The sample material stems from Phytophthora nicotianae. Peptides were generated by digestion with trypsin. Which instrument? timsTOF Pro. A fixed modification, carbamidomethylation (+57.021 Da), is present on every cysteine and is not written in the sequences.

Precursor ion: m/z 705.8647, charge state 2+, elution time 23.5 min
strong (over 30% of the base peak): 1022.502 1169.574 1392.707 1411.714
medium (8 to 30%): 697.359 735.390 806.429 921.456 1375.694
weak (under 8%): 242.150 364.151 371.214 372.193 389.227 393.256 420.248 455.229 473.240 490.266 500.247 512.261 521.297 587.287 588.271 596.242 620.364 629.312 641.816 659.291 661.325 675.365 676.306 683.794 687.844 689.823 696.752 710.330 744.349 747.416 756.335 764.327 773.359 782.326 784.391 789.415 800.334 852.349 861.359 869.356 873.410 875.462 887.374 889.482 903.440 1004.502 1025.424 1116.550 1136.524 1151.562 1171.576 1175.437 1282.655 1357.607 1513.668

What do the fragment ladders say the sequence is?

Neutral precursor mass: 1409.715 Da, from m/z 705.8647 at charge 2+.

y series, reading in from the C-terminus, initial value water plus a proton (19.018):
y 420.248: +401.230 = unidentified residues
y 521.297: +101.049 = T
y 620.364: +99.067 = V
y 735.390: +115.026 = D
y 806.429: +71.039 = A
y 921.456: +115.027 = D
y 1022.502: +101.046 = T
y 1169.574: +147.072 = F
y 1282.655: +113.081 = L/I
Final y -> MH+: 128.07 = Q

b series from the N-terminal end, starting value H+ (1.007):
b2 242.150: +241.143 = a gap that fits L/I + Q (order open)
b4 490.266: +248.116 = a gap that fits F + T (order open)

Partial sequence: QLFTDADVT[401.230]. L stands for leucine or isoleucine, which have the same mass.

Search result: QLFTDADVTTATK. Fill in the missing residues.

The gap of 401.230 is TATK, calculated 401.227.
Total: 1409.704 Da calculated, 1409.715 Da from the precursor.

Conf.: 0.99
What each peak is: 420.248 y4+, 521.297 y5+, 620.364 y6+, 735.390 y7+, 806.429 y8+, 921.456 y9+, 1022.502 y10+, 1169.574 y11+, 1282.655 y12+, 242.150 b2+, 490.266 b4+, 903.440 y9-H2O+, 1004.502 y10-H2O+, 1151.562 y11-H2O+, 371.214 b3-H2O+, 372.193 b3-NH3+, 473.240 b4-NH3+, 587.287 b5-H2O+, 588.271 b5-NH3+, 773.359 b7-H2O+, 873.410 b8-NH3+, 364.151 internal FTD